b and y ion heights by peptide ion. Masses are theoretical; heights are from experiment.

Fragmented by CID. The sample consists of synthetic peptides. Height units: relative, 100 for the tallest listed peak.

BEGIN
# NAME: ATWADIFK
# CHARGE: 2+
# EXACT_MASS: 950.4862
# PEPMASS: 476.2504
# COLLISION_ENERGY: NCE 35
m/z	Abundance	assignment
173.0921	25	b2
294.1812	4	y2
359.1714	3	b3
390.2080	81	y6^2
407.2653	3	y3
430.2085	6	b4
440.7318	18	y7^2
522.2922	9	y4
545.2354	3	b5
593.3293	27	y5
658.3195	6	b6
779.4086	100	y6
805.3879	3	b7
END

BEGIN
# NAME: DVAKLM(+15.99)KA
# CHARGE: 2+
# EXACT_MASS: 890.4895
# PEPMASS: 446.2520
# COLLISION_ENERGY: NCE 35
m/z	Abundance	assignment
215.1026	23	b2
218.1499	4	y2
286.1397	5	b3
303.6858	2	y5^2
339.2044	27	y6^2
365.1853	4	y3
388.7386	41	y7^2
401.7282	10	b7^2
414.2347	100	b4
478.2694	16	y4
527.3188	3	b5
606.3643	12	y5
674.3542	5	b6
677.4014	47	y6
END

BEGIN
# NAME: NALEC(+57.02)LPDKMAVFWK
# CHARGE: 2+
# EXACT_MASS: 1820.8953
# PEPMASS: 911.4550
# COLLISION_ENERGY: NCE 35
m/z	Abundance	assignment
299.1714	7	b3
333.1921	12	y2
428.2140	5	b4
480.2605	25	y3
561.2943	3	y9^2
579.3289	8	y4
586.7756	3	b10^2
588.2446	8	b5
617.8363	1	y10^2
622.2941	5	b11^2
650.3661	8	y5
671.8283	4	b12^2
697.8516	16	y11^2
701.3287	15	b6
745.3625	4	b13^2
762.3729	20	y12^2
781.4066	13	y6
798.3815	2	b7
818.9149	38	y13^2
838.4022	8	b14^2
854.4335	12	y14^2
1024.5284	4	y8
1041.5034	2	b9
1121.5812	100	y9
1172.5438	5	b10
1234.6653	18	y10
1243.5809	9	b11
1342.6494	26	b12
1394.6959	18	y11
1489.7178	19	b13
1523.7385	11	y12
1636.8226	1	y13
1675.7971	4	b14
END

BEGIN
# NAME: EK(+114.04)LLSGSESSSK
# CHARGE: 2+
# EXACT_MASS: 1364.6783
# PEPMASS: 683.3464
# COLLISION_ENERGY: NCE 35
m/z	Abundance	assignment
234.1448	3	y2
321.1768	5	y3
341.1561	2	y7^2
372.1878	13	b2
408.2089	16	y4
441.2142	2	y9^2
479.7456	1	b8^2
485.2718	16	b3
497.7562	1	y10^2
523.2617	2	b9^2
537.2515	8	y5
598.3559	8	b4
610.2937	2	b11^2
618.8251	12	y11^2
624.2835	9	y6
768.3370	100	y8
829.4414	2	b7
881.4211	61	y9
958.4840	3	b8
994.5051	56	y10
1045.5160	1	b9
1219.5801	3	b11
END